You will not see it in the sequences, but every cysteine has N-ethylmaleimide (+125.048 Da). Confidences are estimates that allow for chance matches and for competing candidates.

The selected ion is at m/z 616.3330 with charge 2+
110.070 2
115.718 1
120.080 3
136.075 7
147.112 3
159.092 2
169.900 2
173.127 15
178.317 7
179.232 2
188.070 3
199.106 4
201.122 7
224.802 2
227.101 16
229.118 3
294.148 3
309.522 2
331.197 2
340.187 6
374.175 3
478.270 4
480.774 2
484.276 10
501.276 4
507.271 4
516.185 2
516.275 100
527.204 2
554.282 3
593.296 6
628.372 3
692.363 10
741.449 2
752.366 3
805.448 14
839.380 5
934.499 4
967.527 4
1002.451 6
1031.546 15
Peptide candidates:
1. SLPEIVDALM[Oxidation]K, probability 99%
Mods: oxidation on M10; Formula: C54H94N12O18S; Bond coverage: 8 of 10; Neutral mass: 1230.651 Da; Order taken from the database: S1-L2, A8-L9
Fragment assignments: y(1) at 147.11, a(2) at 173.13, int PE-CO at 199.11, b(2) at 201.12, int PE at 227.10, y(2) at 294.15, int LPE at 340.19, y(4) at 478.27, y(9)-CH4SO 2+ at 484.28, y(9)-H2O 2+ at 507.27, y(9) 2+ at 516.28, int PEIVD at 554.28, y(5) at 593.30, y(6) at 692.36, y(7)-CH4SO at 741.45, y(7) at 805.45, y(8) at 934.50, y(9) at 1031.55

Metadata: The study covers Yarrowia lipolytica and Rhodotorula toruloides. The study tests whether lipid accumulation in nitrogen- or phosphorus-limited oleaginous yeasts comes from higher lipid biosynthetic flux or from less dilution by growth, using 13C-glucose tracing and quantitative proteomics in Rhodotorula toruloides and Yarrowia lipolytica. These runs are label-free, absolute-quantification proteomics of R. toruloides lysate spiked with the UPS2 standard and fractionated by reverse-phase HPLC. Recorded for this sample: strain: IFO0880; material: cells; method: label-free data-dependent acquisition, Orbitrap Fusion Lumos. The protein sample was treated with trypsin for digestion. Precursors were fragmented using HCD.